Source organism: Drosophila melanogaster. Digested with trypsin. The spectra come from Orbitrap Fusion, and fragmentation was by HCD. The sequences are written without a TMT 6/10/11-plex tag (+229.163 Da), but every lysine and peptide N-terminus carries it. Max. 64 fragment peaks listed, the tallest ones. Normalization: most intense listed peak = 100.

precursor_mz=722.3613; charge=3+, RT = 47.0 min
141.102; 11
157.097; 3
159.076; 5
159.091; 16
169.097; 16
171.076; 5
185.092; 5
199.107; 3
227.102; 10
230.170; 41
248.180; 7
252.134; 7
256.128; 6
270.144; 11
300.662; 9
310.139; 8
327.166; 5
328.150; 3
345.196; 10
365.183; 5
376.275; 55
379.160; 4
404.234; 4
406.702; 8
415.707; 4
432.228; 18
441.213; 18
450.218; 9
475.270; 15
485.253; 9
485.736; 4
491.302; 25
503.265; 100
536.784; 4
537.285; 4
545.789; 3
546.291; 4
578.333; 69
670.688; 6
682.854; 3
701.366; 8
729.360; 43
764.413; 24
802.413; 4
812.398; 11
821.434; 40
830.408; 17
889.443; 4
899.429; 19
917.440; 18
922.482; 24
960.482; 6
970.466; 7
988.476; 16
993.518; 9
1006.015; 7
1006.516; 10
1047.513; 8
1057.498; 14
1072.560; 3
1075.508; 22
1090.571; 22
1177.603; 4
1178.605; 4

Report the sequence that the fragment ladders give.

Precursor at m/z 722.3613 and 3+, hence neutral mass 2164.062 Da.

y series, read from the C-terminus, starting from water plus a proton (19.018):
y1 376.275: +357.257 = K(+229.16)
y2 491.302: +115.027 = D
y3 578.333: +87.031 = S
y4 764.413: +186.080 = W
y5 821.434: +57.021 = G
y6 922.482: +101.048 = T
y7 993.518: +71.036 = A
y8 1090.571: +97.053 = P
y9 1177.603: +87.032 = S
What remains between the final y ion and the whole peptide (MH+)? 987.47 = a gap, not read here

Starting from a proton (1.007), the b series reads from the N-terminus:
b1 345.196: +344.189 = D with the terminal +229.16
b2 432.228: +87.032 = S
b3 503.265: +71.037 = A
b5 729.360: +226.095 = a gap that may be E + P (this step gives no order)
b6 830.408: +101.048 = T
b7 917.440: +87.032 = S
b8 988.476: +71.036 = A
b9 1075.508: +87.032 = S

So far the sequence reads DSA[gap 226.095]TSASPATGWSDK, with masses in place of the unread parts.

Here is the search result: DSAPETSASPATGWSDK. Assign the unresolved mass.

226.095 = PE (calculated 226.095)
Its calculated mass is 2164.069 Da, and the precursor gives 2164.062.

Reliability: 99%
Peak labels: 503.265 (b3); 578.333 (y3); 376.275 (y1); 729.360 (b5); 230.170 (tag ion); 821.434 (y5); 491.302 (y2); 764.413 (y4); 922.482 (y6); 1090.571 (y8); 1075.508 (b9); 899.429 (b7-H2O); 432.228 (b2); 917.440 (b7); 830.408 (b6); 159.091 (imm. W); 169.097 (internal AP); 988.476 (b8); 475.270 (a3); 1057.498 (b9-H2O); 812.398 (b6-H2O); 141.102 (internal AP-CO); 270.144 (internal PAT); 227.102 (internal PE); 345.196 (b1); 993.518 (y7); 485.253 (b3-H2O); 1047.513 (a9); 701.366 (a5); 310.139 (internal PET-H2O); 252.134 (internal PAT-H2O); 970.466 (b8-H2O); 256.128 (internal SAP); 960.482 (a8); 327.166 (internal ASPA); 185.092 (internal SP); 159.076 (internal SA); 404.234 (a2); 1178.605 (y9 M+1); 802.413 (a6); 889.443 (a7); 537.285 (y8-H2O²⁺ M+1); 546.291 (y8²⁺ M+1); 536.784 (y8-H2O²⁺); 1177.603 (y9); 199.107 (internal PE-CO); 157.097 (internal SP-CO); 545.789 (y8²⁺); 328.150 (internal PET); 1072.560 (y8-H2O)